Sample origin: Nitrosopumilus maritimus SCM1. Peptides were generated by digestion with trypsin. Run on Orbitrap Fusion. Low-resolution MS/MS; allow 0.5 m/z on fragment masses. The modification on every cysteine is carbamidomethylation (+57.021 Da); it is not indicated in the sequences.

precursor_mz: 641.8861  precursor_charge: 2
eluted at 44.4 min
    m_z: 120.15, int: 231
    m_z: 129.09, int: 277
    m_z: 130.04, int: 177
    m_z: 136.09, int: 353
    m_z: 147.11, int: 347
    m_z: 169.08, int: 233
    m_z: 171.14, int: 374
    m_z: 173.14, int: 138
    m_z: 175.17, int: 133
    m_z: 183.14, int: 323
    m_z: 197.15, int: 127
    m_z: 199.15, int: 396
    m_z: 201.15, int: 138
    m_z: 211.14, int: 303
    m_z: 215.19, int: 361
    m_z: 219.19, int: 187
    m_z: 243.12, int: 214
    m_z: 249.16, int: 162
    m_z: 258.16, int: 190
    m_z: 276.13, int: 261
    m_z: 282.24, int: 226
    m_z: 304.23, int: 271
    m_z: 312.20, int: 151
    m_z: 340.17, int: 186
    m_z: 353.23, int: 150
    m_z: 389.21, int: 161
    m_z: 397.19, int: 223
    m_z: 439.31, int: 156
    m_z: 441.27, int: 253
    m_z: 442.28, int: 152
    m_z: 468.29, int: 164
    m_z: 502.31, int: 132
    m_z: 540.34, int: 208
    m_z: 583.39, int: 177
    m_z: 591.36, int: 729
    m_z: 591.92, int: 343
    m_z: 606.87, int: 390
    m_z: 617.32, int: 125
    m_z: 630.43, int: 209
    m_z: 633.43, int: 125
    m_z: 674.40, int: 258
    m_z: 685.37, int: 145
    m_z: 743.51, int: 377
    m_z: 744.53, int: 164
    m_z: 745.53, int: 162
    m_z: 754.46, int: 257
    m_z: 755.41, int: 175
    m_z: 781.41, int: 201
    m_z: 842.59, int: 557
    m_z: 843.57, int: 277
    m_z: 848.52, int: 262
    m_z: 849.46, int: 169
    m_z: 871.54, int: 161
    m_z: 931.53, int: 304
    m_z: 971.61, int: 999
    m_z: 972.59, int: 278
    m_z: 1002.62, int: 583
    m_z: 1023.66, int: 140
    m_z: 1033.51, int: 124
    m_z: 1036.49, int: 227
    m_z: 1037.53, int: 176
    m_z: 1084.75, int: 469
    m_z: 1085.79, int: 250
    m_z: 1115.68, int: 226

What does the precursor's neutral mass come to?
That works out to 1281.758 Da: (m/z − 1.00728) × 2.

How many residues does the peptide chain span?
It contains 11 residues.

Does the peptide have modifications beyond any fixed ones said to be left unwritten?
No modification to report.

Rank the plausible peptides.
TPIEVLQILEK
Match confidence: almost certain

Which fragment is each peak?
  129.09 y1-H2O
  147.11 y1
  171.14 a2
  199.15 b2
  258.16 y2-H2O
  276.13 y2
  312.20 b3
  389.21 y3
  441.27 b4
  502.31 y4
  540.34 b5
  591.36 y10++
  630.43 y5
  743.51 y6
  744.53 y6 isotope
  781.41 b7
  842.59 y7
  843.57 y7 isotope
  971.61 y8
  972.59 y8 isotope
  1084.75 y9
  1085.79 y9 isotope

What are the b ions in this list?
b2, b3, b4, b5 and b7.

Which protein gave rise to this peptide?
Hydroxypyruvate reductase (Nmar_1111, A9A4M9), residues 242 to 252.

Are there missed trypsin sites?
None.

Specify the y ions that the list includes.
y1, y2, y3, y4, y5, y6, y7, y8, y9 and y10.